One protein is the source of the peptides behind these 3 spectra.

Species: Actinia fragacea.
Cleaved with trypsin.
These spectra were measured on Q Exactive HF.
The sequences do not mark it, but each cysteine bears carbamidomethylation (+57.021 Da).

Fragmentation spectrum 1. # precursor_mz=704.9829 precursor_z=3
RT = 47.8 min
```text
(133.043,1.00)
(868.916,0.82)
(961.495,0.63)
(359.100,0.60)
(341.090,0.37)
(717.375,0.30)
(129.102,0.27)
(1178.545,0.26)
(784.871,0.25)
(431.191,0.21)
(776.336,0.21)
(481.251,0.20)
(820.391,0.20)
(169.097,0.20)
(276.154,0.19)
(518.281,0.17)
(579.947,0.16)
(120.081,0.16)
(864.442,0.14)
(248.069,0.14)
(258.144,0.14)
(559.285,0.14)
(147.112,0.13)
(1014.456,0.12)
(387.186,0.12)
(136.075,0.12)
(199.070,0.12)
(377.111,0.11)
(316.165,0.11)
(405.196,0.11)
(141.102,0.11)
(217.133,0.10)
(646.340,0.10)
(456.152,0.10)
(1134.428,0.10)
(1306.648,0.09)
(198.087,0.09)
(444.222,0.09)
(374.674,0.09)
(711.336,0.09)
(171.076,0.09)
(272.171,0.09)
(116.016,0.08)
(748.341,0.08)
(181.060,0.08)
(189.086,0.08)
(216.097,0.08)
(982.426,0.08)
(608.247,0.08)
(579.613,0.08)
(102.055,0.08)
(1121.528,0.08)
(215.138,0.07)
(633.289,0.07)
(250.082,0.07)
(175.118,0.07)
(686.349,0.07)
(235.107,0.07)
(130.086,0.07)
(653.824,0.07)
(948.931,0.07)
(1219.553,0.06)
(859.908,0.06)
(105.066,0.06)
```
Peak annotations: [(102.055, "a1"), (120.081, "immonium F"), (129.102, "y1-H2O"), (130.086, "y1-NH3"), (133.043, "immonium C(cam)"), (141.102, "PA-CO internal"), (147.112, "y1"), (169.097, "PA internal"), (189.086, "a2"), (199.070, "b2-H2O"), (248.069, "SC internal"), (258.144, "y2-H2O"), (276.154, "y2"), (316.165, "PAF internal"), (359.100, "b3-H2O"), (377.111, "b3"), (387.186, "y3-H2O"), (405.196, "y3"), (431.191, "PAFD internal"), (444.222, "PFAQ internal"), (456.152, "b4-H2O"), (481.251, "y8^2"), (518.281, "y4"), (559.285, "PAFDK internal"), (579.613, "y15^3"), (579.947, "y15^3 iso1"), (646.340, "y5"), (653.824, "y11^2"), (686.349, "PFAQIE internal"), (711.336, "y12^2"), (717.375, "y6"), (784.871, "y13^2"), (820.391, "y14^2"), (859.908, "y15-H2O^2"), (864.442, "y7"), (868.916, "y15^2"), (948.931, "y16^2"), (961.495, "y8"), (1121.528, "y9"), (1134.428, "b10-H2O"), (1178.545, "y10"), (1306.648, "y11")]
Top candidate: ESCPAFDKGCPFAQIEEK
Confidence: 99%
Next best: n/a

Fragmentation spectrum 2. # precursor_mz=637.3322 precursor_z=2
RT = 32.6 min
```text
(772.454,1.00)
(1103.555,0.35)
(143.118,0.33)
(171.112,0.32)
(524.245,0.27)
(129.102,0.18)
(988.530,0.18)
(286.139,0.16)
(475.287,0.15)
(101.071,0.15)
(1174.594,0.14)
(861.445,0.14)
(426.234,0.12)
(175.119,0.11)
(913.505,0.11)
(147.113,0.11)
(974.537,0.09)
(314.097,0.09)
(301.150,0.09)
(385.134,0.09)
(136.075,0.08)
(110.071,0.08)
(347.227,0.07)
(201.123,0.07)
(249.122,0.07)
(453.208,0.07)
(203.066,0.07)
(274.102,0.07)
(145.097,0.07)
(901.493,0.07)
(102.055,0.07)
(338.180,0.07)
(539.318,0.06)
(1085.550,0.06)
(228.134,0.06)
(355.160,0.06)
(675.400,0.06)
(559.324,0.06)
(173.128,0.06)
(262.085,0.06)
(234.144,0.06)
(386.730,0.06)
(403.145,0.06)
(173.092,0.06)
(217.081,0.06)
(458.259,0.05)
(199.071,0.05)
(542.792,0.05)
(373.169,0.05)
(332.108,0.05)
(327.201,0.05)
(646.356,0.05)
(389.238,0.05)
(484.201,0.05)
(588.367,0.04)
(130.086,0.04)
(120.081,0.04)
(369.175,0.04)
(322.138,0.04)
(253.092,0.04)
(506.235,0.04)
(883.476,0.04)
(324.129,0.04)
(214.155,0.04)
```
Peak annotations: [(101.071, "immonium Q"), (102.055, "immonium E"), (129.102, "y1-H2O"), (130.086, "y1-NH3"), (143.118, "a2"), (147.113, "y1"), (171.112, "b2"), (173.128, "SI-CO internal"), (199.071, "SE-H2O internal"), (201.123, "SI internal"), (203.066, "DS internal"), (217.081, "SE internal"), (234.144, "y2"), (274.102, "ADS internal"), (286.139, "b3"), (314.097, "DSE-H2O internal"), (332.108, "DSE internal"), (347.227, "y3"), (355.160, "b4-H2O"), (373.169, "b4"), (386.730, "y7^2"), (403.145, "ADSE internal"), (426.234, "PSIQ internal"), (458.259, "y4-NH3"), (475.287, "y4"), (484.201, "b5-H2O"), (539.318, "PSIQL internal"), (588.367, "y5"), (675.400, "y6"), (772.454, "y7"), (883.476, "y8-H2O"), (901.493, "y8"), (988.530, "y9"), (1085.550, "y10-H2O"), (1103.555, "y10"), (1174.594, "y11")]
Top candidate: VADSEPSIQLSK
Confidence: 90%
Next best: n/a

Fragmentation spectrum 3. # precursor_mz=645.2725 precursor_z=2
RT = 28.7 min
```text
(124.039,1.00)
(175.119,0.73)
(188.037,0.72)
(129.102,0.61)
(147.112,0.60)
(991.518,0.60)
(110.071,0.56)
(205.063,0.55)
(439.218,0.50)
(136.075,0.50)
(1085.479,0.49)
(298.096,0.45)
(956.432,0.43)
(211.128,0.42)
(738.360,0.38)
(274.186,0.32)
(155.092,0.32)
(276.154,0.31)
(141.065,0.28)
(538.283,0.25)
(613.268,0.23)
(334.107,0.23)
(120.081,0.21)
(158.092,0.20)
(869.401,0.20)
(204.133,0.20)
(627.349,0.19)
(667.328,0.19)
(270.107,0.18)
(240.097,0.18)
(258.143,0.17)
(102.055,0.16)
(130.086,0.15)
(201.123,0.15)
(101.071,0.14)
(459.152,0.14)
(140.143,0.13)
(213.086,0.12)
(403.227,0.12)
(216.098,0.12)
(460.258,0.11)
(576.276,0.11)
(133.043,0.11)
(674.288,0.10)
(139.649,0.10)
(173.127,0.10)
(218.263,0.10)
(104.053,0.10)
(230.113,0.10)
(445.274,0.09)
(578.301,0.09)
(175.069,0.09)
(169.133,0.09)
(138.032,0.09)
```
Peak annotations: [(102.055, "immonium E"), (104.053, "immonium M"), (129.102, "y1-H2O"), (130.086, "y1-NH3"), (136.075, "immonium Y"), (141.065, "b2-CH4SO"), (147.112, "y1"), (205.063, "b2"), (258.143, "y2-H2O"), (270.107, "b3-CH4SO"), (276.154, "y2"), (334.107, "b3"), (439.218, "y3"), (538.283, "y4"), (613.268, "p-CH4SO^2"), (667.328, "y5"), (738.360, "y6"), (869.401, "y7"), (956.432, "y8"), (1085.479, "y9")]
Top candidate: GM[+15.9949]ESMAEVYEK
Confidence: 99%
Next best: n/a

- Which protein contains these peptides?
  heme oxygenase (biliverdin-producing) (LOC116298139, A0A6P8I4I4, Actinia tenebrosa).

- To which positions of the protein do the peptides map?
  ESCPAFDKGCPFAQIEEK (96-113), GMESMAEVYEK (134-144), VADSEPSIQLSK (230-241).

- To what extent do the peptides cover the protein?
  41 out of 530 residues (8%).